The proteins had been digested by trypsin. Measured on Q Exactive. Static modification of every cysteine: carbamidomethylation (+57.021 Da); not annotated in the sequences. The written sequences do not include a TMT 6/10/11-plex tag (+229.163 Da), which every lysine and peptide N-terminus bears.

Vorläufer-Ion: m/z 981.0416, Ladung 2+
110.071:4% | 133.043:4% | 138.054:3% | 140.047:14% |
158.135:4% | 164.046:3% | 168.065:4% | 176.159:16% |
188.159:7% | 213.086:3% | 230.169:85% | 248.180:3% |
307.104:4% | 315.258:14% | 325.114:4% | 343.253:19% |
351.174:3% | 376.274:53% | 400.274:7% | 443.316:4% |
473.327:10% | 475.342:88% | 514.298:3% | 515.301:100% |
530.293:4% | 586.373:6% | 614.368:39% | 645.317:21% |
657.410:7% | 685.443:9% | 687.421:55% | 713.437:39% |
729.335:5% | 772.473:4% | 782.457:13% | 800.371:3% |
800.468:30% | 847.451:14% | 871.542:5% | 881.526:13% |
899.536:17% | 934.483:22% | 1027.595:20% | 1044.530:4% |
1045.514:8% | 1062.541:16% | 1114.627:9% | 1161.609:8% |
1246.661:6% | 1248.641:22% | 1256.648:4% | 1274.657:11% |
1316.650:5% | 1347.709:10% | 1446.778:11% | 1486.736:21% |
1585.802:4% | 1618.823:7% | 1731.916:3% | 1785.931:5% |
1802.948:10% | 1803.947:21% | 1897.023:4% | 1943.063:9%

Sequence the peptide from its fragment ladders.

With m/z 981.0416 and charge 2+, the precursor has a neutral mass of 1960.069 Da.

Here is the y series, read from the C-terminus and starting from water plus a proton (19.018):
y1 376.274: +357.256 = K(+229.16)
y2 475.342: +99.068 = V
y4 687.421: +212.079 = maybe D + P; order not shown
y5 847.451: +160.030 = C(+57.02)
y6 934.483: +87.032 = S
y7 1062.541: +128.058 = Q
y8 1161.609: +99.068 = V
y9 1248.641: +87.032 = S
y10 1347.709: +99.068 = V
y11 1446.778: +99.069 = V
y13 1618.823: +172.045 = maybe D + G; order not shown
Step from the final y ion to the whole peptide (MH+): 342.25 = L/I with the terminal +229.16

b series | from N-terminus | start H+ (1.007):
b1 343.253: +342.246 = L/I with the terminal +229.16
b2 400.274: +57.021 = G
b3 515.301: +115.027 = D
b4 614.368: +99.067 = V
b5 713.437: +99.069 = V
b6 800.468: +87.031 = S
b7 899.536: +99.068 = V
b8 1027.595: +128.059 = Q
b9 1114.627: +87.032 = S
b10 1274.657: +160.030 = C(+57.02)
b12 1486.736: +212.079 = maybe D + P; order not shown
b13 1585.802: +99.066 = V
Final b -> MH+ less water: 357.26 = K(+229.16)

Sequence with mass gaps: LGDVVSVQSC<gap 212.079>VK. Each L may be isoleucine.

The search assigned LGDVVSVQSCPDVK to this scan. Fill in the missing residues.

212.079 = PD (calculated 212.080)
Peptide mass: 1960.071 Da (calculated).

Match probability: 99%
Peak identities: C(cam) immonium at 133.04, internal PD at 213.09, tag ion at 230.17, a1+ at 315.26, b1+ at 343.25, y1+ at 376.27, b2+ at 400.27, y2+ at 475.34, b3+ at 515.30, a4+ at 586.37, b4+ at 614.37, a5+ at 685.44, y4+ at 687.42, b5+ at 713.44, a6+ at 772.47, b6-H2O+ at 782.46, b6+ at 800.47, y5+ at 847.45, a7+ at 871.54, b7-H2O+ at 881.53, b7+ at 899.54, y6+ at 934.48, b8+ at 1027.60, y7-H2O+ at 1044.53, y7-NH3+ at 1045.51, y7+ at 1062.54, b9+ at 1114.63, y8+ at 1161.61, a10+ at 1246.66, y9+ at 1248.64, b10-H2O+ at 1256.65, b10+ at 1274.66, y10+ at 1347.71, y11+ at 1446.78, b12+ at 1486.74, b13+ at 1585.80, y13+ at 1618.82